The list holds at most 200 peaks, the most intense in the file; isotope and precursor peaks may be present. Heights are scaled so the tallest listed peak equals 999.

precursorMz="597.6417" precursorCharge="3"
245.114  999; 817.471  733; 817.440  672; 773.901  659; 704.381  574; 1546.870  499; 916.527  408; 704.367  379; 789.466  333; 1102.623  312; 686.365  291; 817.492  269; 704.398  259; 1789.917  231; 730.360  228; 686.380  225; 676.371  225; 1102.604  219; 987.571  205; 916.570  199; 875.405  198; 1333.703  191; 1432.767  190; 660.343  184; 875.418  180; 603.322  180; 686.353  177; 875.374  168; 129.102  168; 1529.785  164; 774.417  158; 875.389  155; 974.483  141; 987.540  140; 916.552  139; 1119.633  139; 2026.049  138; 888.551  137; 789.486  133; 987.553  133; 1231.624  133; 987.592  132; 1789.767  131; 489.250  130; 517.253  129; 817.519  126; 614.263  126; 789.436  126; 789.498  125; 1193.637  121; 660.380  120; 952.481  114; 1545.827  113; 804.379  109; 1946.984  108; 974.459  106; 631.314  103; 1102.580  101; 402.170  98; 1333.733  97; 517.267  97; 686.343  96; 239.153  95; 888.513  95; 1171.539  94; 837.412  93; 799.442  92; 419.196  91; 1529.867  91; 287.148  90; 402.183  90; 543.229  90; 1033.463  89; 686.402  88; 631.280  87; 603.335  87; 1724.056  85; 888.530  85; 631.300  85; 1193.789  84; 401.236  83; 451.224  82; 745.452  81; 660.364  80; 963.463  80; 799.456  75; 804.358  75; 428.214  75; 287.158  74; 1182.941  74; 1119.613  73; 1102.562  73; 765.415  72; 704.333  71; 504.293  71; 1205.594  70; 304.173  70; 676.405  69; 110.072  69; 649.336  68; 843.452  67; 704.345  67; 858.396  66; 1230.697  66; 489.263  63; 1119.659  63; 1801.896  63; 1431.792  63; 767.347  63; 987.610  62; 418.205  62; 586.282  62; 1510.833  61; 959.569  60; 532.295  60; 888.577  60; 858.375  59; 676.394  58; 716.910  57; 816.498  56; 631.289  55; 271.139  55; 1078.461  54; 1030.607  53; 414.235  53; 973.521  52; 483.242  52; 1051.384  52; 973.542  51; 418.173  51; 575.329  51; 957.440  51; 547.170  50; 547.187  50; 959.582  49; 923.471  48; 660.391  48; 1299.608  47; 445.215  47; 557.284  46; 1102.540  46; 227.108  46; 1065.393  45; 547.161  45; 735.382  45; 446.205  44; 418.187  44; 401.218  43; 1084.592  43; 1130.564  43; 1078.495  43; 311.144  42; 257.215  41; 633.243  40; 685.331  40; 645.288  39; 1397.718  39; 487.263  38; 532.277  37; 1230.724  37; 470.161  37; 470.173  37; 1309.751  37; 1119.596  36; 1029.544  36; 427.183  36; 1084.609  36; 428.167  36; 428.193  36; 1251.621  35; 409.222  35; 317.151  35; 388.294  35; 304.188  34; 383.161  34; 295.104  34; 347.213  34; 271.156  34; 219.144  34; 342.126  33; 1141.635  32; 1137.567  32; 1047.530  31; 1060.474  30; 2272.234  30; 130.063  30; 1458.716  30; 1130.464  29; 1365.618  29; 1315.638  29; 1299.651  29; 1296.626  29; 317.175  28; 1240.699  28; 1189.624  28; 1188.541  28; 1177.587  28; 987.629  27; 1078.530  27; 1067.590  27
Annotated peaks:
  245.11 y2
  817.47 b7
  773.90 b14++
  916.53 b8
  704.37 b6
  789.47 a7
  686.37 b6-H2O
  676.37 a6
  987.57 b9
  1333.70 b12
  1432.77 b13
  603.32 b5
  1529.79 b14-NH3
  875.39 y8
  974.46 y9
  1102.58 b10
  1171.54 y11-NH3
  799.44 b7-H2O
  419.20 b3
  287.15 b2-NH3
  402.18 b3-NH3
  543.23 y5-H2O
  888.53 a8
  804.36 y7
  765.42 b14-NH3++
  504.29 a4
  304.17 b2
  1230.70 b11
  586.28 b5-NH3
  959.57 a9
  532.30 b4
  858.38 y8-NH3
  414.24 int VADK
  418.17 int ADKC
  575.33 a5
  957.44 y9-NH3
  445.22 int KCVN
  227.11 y2-H2O
  735.38 y14-H2O++
  446.21 int DKCV
  1084.59 b10-H2O
  409.22 b7++
  342.13 y3-NH3
  1315.64 b12-H2O
First choice: FRDIATIVADKCVNPE [99%]
Mods: none | Chemical formula: C78H127N21O25S | Theoretical neutral mass: 1789.9033 Da | Error: +0.0 ppm | Matched intensity: 33% | Bonds covered: 13 of 15 | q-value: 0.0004 | Protein: Ribosome maturation protein SBDS (SBDS, Q9Y3A5) | Taxon: Homo sapiens

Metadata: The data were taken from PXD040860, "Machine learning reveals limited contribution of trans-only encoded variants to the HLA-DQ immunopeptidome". Sample species: Homo sapiens. HLA-DQ-bound peptides were purified with an HLA-DQ-specific antibody from 16 HLA-homozygous B lymphoblastoid cell lines covering 14 frequent HLA-DQ molecules. The data were used to train and evaluate a peptide presentation predictor and to test whether trans-only HLA-DQ alpha/beta variants contribute to the HLA-DQ immunopeptidome. Each cell line's eluate was fractionated by reversed-phase HPLC, and each fraction was run separately. Experimental condition: run type: fraction series; strain: IHW09060; material: HLA-homozygous B lymphoblastoid cells; medium: RPMI with 15% fetal bovine serum and sodium pyruvate; extract: HLA-DQ-bound peptides (SPVL3 antibody affinity eluate); fraction: RP-HPLC fraction 23. Which protease was used? None; the peptides were measured undigested. Which instrument? TripleTOF 5600.